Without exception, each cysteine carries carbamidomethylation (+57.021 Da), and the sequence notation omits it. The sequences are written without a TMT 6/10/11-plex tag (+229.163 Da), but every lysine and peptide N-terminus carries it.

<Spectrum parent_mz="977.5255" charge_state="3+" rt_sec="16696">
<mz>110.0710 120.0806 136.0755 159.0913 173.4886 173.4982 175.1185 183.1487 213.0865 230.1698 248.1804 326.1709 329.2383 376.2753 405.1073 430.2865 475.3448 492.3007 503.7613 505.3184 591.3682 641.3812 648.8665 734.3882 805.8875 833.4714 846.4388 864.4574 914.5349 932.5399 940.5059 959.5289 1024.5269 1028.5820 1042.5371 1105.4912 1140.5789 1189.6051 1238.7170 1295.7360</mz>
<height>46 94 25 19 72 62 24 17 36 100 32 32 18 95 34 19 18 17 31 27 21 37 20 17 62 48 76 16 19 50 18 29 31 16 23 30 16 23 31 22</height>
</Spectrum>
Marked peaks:
136.0755 → imm Y
175.1185 → y1
230.1698 → tag ion
329.2383 → b1
405.1073 → int CED
492.3007 → b2
591.3682 → b3
833.4714 → b5
914.5349 → y9
932.5399 → b6
1028.5820 → y10
1238.7170 → y12
1295.7360 → y13
Match: VYVNQVCEDVLSGPLNSAVQLAGLR - good, 90%
PTMs: only the fixed ones
Elemental formula: C125[13C]4H213N34[15N]O40S
Residues whose order the peaks leave open: N4-Q5, C7-S12, P14-L15, S17-L24

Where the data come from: The sample was taken from Sus scrofa domesticus. Recorded for this sample: strain: Large White; material: myocardial tissue. Cleaved with trypsin. The instrument was Orbitrap Fusion, and the fragmentation method was HCD.